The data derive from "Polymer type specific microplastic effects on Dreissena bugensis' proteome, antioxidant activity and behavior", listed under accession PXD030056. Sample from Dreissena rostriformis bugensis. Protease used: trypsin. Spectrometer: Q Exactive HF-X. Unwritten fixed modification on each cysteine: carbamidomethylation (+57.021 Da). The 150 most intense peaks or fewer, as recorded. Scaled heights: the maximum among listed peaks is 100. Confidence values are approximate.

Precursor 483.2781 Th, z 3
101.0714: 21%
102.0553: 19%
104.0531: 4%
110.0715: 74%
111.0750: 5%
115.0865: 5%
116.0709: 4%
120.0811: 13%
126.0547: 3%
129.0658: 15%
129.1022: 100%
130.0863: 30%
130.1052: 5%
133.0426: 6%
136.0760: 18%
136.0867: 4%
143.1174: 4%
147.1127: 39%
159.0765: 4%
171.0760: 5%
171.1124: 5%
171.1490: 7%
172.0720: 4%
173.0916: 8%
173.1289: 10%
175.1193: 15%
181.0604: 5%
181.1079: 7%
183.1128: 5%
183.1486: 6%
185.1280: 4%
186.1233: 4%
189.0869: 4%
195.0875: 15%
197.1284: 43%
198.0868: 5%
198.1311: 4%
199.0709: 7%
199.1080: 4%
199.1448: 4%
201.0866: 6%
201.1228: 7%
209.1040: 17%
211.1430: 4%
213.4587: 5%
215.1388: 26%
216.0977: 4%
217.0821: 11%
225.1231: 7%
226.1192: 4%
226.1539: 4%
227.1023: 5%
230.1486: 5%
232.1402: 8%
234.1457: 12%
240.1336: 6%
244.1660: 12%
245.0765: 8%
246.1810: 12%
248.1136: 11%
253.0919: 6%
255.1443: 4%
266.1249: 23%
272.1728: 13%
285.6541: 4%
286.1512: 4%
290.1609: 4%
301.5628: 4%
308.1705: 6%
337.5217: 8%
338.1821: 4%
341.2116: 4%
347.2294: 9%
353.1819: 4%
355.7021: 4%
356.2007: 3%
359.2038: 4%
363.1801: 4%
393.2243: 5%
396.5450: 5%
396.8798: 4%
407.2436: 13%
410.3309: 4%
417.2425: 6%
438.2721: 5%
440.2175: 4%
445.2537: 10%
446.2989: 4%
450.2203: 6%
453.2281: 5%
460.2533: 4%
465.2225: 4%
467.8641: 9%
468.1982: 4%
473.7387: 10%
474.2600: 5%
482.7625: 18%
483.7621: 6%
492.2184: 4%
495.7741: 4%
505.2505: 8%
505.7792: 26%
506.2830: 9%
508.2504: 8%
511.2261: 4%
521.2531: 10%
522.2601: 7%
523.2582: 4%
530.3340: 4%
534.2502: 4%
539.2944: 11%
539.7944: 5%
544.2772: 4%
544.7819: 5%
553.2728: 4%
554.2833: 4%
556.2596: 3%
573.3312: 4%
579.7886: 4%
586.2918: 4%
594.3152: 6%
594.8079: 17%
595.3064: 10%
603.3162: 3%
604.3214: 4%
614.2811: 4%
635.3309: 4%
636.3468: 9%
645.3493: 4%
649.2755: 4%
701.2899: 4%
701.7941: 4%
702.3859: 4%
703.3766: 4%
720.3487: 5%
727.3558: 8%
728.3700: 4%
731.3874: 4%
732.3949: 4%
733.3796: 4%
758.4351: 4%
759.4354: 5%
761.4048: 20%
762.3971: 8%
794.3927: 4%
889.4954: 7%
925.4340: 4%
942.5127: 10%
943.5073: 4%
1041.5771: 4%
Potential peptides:
1) HAVVVGQYRPPPK (0.99)
Modifications: none; Elemental formula: C67H106N20O16; Precursor error: +2.0 ppm; Cleavages seen: 8 of 12; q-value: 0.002; Peptide ends: one end was not made by the enzyme
Peaks accounted for: 129.1022: y1-H2O, 110.0715: imm(H), 147.1127: y1, 130.0863: y1-NH3, 505.7792: b9^2+, 101.0714: imm(Q), 136.0760: imm(Y), 209.1040: b2, 407.2436: b4, 244.1660: y2, 942.5127: y8, 506.2830: b9^2+ 13C, 505.2505: int GQYR, 181.1079: a2, 308.1705: b3, 594.3152: b11-NH3^2+, 111.0750: imm(H) 13C, 171.1124: y3^2+, 130.1052: y1-H2O 13C, 438.2721: y4, 226.1539: y2-H2O, 1041.5771: y9, 341.2116: y3, 290.1609: b3-H2O